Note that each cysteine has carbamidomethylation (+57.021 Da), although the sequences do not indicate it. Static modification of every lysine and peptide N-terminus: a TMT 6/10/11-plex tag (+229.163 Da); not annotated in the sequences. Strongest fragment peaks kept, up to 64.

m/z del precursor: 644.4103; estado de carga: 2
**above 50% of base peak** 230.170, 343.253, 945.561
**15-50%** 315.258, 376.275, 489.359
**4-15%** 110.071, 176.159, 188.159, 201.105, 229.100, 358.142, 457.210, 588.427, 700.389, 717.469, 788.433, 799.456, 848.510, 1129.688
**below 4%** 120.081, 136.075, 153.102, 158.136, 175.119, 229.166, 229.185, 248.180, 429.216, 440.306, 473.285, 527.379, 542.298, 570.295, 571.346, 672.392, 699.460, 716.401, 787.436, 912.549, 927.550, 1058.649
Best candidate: IPMEVIK
ID confidence: 99%
Mods: only the fixed ones
Calculated mass: 1286.8038 Da
Share of listed intensity explained: 86%
Backbone bonds with an ion: 6 of 6
Measured neutral mass: 1286.806 Da
Assigned peaks: 201.11 -> int. PM-28, 229.10 -> int. PM, 230.17 -> tag ion, 315.26 -> a1, 343.25 -> b1, 358.14 -> int. PME, 376.28 -> y1, 440.31 -> b2, 457.21 -> int. PMEV, 473.29 -> y6^2, 489.36 -> y2, 570.30 -> int. PMEVI, 571.35 -> b3, 588.43 -> y3, 672.39 -> a4, 699.46 -> y4-18, 700.39 -> b4, 717.47 -> y4, 799.46 -> b5, 848.51 -> y5, 912.55 -> b6, 927.55 -> y6-18, 945.56 -> y6

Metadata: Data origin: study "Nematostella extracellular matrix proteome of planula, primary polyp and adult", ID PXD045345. The sample is from Nematostella vectensis. Recorded for this sample: material: decellularized mesoglea (extracellular matrix). Proteins were proteolysed with trypsin. The experiment used Q Exactive as its mass spectrometer.